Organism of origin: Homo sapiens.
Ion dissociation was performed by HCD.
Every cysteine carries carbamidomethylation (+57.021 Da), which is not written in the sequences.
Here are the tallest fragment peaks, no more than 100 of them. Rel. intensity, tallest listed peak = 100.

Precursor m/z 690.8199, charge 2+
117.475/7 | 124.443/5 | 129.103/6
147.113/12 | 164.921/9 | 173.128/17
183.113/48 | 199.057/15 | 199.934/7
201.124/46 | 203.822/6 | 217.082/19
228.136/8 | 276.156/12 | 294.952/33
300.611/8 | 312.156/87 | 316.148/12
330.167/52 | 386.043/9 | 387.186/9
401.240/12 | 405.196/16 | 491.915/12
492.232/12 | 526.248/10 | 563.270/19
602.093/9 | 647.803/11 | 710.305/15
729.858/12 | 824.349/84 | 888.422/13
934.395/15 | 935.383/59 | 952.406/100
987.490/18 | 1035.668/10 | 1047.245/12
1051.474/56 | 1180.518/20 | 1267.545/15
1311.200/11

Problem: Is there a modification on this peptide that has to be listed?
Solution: Yes. Modification entry: oxidation on M7.

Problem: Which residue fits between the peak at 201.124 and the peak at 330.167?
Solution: A difference of 129.043 is observed; it matches glutamate (E), residue mass 129.043.

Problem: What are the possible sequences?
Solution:
  LSEVQNM(ox)ASEEK (secure)

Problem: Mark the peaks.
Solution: y1 = 147.113, y2 = 276.156, y3 = 405.196, y4 = 492.232, y5 = 563.270, y6 = 710.305, y7 = 824.349, y8 = 952.406, y9 = 1051.474, y10 = 1180.518, y11 = 1267.545, b2 = 201.124, b3 = 330.167, y1-H2O = 129.103, y3-H2O = 387.186, y8-H2O = 934.395, y8-NH3 = 935.383, b2-H2O = 183.113, b3-H2O = 312.156, a2 = 173.128, internal-SE = 217.082, internal-VQ = 228.136, internal-SEV = 316.148

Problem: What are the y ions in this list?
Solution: y1, y2, y3, y4, y5, y6, y7, y8, y9, y10 and y11.

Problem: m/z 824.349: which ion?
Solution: Peak m/z 824.349 -> y7: the last 7 residues (NMASEEK), charge 1+.